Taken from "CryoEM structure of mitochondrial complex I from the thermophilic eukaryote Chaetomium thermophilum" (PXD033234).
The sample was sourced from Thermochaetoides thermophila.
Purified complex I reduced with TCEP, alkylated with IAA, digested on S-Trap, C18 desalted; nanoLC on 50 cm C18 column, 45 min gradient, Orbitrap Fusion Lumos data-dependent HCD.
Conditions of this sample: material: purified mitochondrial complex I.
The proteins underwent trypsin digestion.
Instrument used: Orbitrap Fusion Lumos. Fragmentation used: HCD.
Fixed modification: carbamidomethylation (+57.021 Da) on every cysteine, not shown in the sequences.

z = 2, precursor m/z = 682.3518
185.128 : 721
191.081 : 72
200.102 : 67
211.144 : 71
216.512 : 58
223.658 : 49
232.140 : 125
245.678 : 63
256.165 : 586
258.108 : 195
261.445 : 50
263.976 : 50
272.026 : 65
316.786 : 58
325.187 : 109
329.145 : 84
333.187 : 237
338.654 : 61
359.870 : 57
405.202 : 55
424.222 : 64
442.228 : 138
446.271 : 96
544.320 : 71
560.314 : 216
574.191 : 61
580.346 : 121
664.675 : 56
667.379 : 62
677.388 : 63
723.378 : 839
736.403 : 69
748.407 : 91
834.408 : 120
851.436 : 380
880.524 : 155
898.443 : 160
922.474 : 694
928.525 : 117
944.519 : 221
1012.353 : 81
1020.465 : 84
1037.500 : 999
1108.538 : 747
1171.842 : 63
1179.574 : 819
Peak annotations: y2 +GR (232.140); y3 +T (333.187); y4 +L (446.271); y5 +N (560.314); y6 +Y (723.378); y7 +Q (851.436); y8 +A (922.474); y9 +D (1037.500); y10 +A (1108.538); y11 +A (1179.574); b2 +AL (185.128); b3 +A (256.165); b5 +AD (442.228); y7-NH3 (834.408); y9-NH3 (1020.465); b5-H2O (424.222); internal AQ (200.102); internal AAD (258.108); internal AADA (329.145)
Rank 1: ALAADAQYNLTGR (high, 99%)
Mods: none; Matched intensity: 77%; Backbone bonds with an ion: 10 of 12; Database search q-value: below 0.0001; Source protein: RNA recognition motif-containing protein (CTHT_0044440, G0S940); Location: 158-170; Species: Chaetomium thermophilum; Neutral mass: 1362.689 Da; Order not shown by the fragments: A1-L2, G12-R13